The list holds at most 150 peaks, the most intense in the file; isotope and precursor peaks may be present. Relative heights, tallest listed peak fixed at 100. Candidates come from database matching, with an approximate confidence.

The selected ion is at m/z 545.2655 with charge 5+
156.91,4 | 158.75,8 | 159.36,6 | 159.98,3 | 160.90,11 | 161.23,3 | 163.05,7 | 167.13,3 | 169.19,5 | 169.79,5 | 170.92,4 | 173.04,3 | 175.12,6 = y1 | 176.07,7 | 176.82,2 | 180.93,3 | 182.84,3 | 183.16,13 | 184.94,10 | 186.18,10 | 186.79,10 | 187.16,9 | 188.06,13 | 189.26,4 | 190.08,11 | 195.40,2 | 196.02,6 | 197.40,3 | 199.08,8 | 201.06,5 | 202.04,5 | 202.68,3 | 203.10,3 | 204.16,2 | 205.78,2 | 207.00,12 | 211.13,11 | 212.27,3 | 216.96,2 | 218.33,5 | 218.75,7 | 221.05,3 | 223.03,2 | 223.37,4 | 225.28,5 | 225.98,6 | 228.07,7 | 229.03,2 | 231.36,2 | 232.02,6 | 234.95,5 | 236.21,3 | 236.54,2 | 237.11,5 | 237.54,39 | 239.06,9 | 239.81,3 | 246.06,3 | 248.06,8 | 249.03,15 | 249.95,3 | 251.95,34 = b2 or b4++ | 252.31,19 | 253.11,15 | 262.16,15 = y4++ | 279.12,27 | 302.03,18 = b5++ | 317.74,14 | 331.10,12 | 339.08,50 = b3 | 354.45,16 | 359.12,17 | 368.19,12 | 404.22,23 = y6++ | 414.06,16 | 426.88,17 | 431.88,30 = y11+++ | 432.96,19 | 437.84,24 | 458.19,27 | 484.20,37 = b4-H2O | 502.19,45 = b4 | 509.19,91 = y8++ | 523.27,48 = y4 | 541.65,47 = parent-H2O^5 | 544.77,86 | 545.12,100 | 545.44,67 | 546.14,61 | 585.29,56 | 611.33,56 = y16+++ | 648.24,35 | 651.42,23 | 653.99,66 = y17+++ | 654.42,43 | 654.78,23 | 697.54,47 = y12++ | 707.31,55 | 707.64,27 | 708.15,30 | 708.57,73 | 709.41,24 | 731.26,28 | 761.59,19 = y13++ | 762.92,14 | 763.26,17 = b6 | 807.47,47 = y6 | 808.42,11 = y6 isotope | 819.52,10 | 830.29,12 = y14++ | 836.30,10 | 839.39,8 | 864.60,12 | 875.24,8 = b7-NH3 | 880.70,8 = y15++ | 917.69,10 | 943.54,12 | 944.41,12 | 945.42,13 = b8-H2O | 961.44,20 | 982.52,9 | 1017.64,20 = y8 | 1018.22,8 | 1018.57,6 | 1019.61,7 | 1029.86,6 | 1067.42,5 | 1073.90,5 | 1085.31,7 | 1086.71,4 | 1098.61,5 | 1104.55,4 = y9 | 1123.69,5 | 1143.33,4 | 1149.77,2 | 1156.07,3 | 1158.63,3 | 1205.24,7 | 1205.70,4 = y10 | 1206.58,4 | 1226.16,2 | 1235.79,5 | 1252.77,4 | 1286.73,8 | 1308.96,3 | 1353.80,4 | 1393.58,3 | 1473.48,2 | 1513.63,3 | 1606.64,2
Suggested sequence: HNSYTC(+57.02)EATHKTSTSPIVK(+57.02)SFNR, fairly confident
Modifications: carbamidomethylation on C6 and carbamidomethylation on K19
Formula: C115H180N36O39S
Calculated monoisotopic mass: 2721.2929 Da
Explained intensity: 33%
Bond coverage: 16 of 22

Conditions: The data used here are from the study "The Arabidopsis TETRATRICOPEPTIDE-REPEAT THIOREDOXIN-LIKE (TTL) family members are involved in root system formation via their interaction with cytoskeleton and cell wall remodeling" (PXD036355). Taxon: Arabidopsis thaliana. The study examines how TTL3 and related TTL family members in Arabidopsis control lateral root formation, brassinosteroid response and cell wall properties. For proteomics, TTL3-GFP complexes were immunoprecipitated from seedlings and compared with free GFP controls to identify interacting proteins. Cleaved with trypsin. Acquired on Orbitrap Fusion. Expect fragment mass errors of up to 0.5 m/z.